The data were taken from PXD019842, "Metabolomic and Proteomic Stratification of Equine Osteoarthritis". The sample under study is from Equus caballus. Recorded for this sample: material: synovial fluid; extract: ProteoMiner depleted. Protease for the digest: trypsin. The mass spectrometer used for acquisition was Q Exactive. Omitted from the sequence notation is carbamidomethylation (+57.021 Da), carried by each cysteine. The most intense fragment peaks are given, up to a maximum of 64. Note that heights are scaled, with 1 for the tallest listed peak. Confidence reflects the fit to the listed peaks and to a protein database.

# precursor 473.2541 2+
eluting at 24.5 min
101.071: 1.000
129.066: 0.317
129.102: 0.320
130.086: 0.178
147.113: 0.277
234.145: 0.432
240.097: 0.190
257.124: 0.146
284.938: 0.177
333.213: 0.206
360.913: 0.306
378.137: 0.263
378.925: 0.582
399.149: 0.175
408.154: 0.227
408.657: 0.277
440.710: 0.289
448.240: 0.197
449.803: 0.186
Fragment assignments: {"101.071": "a2", "234.145": "y2", "129.102": "y1-H2O", "129.066": "b2", "147.113": "y1", "333.213": "y3", "448.240": "y4", "240.097": "b3-NH3", "130.086": "y1-NH3", "257.124": "b3"}
Top candidate: GAQQIDVSK, 0.99
Chemical formula: C39H68N12O15 | Explained intensity: 57% | Bond coverage: 6 of 8 | Protein: Plasminogen (PLG, P80010) | Residues: 176-184 | Protein's organism: Equus caballus | Neutral mass: 944.494 Da | Cleavage: one end was not made by the enzyme | Stretches of unproven order: G1-A2, Q4-I5